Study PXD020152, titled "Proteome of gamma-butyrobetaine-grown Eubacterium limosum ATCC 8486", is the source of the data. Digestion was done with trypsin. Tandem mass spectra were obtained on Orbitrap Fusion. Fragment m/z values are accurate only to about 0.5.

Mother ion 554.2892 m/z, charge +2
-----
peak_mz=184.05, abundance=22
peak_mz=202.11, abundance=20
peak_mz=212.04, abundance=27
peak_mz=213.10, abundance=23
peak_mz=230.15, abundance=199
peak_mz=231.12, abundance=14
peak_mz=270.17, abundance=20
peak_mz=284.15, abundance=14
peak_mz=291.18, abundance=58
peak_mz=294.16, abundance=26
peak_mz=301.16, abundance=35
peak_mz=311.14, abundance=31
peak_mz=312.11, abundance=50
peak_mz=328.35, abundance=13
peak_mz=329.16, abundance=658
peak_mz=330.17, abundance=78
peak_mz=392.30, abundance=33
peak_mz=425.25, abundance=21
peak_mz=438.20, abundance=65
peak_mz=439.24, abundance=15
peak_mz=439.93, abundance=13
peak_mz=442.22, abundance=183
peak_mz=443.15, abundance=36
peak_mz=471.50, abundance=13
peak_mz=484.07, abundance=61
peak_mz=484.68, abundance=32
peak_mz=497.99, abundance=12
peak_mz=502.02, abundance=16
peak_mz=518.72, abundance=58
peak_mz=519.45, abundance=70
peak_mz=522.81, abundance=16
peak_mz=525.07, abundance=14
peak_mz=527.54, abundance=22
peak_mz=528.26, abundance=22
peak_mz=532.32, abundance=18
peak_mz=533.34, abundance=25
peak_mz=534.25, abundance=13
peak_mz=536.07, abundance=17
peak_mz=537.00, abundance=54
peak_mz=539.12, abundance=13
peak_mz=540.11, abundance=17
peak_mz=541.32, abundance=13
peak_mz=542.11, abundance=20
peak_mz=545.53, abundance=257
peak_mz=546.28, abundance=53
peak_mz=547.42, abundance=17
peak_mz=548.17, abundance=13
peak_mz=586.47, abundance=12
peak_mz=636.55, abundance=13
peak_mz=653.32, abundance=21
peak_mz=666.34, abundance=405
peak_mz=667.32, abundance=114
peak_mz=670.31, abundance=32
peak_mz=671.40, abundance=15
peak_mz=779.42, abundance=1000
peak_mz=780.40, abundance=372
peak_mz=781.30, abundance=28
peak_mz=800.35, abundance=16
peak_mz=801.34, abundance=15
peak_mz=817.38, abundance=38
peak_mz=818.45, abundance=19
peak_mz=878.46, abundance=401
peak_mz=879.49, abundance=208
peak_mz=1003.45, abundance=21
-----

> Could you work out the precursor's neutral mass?
M = (m/z − 1.00728) × 2 = 1106.564 Da.

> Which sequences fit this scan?
- NDVIDLFGSK: secure

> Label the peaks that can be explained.
212.04 [b2-H2O] | 230.15 [b2] | 291.18 [y3] | 301.16 [a3] | 311.14 [b3-H2O] | 312.11 [b3-NH3] | 329.16 [b3] | 425.25 [b4-NH3] | 438.20 [y4] | 439.24 [y4 isotope] | 442.22 [b4] | 443.15 [b4 isotope] | 533.34 [y5-H2O] | 545.53 [p-H2O²⁺] | 653.32 [b6-NH3] | 666.34 [y6] | 667.32 [y6 isotope] | 670.31 [b6] | 671.40 [b6 isotope] | 779.42 [y7] | 780.40 [y7 isotope] | 817.38 [b7] | 818.45 [b7 isotope] | 878.46 [y8] | 879.49 [y8 isotope]

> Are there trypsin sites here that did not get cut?
None present.